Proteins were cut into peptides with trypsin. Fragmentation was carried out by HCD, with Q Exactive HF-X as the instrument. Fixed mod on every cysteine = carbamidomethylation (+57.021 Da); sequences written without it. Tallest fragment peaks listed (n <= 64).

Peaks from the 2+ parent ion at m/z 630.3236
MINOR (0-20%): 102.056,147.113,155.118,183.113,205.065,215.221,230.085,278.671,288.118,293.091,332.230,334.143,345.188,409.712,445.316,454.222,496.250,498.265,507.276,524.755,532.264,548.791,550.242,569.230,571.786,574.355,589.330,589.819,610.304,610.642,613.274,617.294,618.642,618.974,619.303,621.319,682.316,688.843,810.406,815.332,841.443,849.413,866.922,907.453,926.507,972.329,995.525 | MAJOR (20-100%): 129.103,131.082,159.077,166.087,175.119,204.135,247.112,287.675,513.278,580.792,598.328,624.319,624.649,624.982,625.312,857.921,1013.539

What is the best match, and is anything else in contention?
VM[Oxidation]SGGTHELKGK
Confidence in the match: very high, 99%
Next best: n/a

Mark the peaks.
y(1) +K = 147.113; y(2) +G = 204.135; y(3) +K = 332.230; y(4) +L = 445.316; y(5) +E = 574.355; y(9) = 926.507; y(10) +S = 1013.539; y(10)²⁺ = 507.276; y(11)²⁺ +M[Oxidation] = 580.792; b(2) +VM[Oxidation] = 247.112; b(3) +S = 334.143; b(8) = 815.332; y(1)-H2O = 129.103; y(10)-H2O = 995.525; y(10)-H2O²⁺ = 498.265; y(11)-CH4SO²⁺ = 548.791; y(11)-H2O²⁺ = 571.786; b(2)-CH4SO = 183.113; precursor-CH4SO²⁺ = 598.328; precursor-H2O²⁺ = 621.319; E immonium = 102.056

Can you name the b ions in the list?
b2, b3 and b8.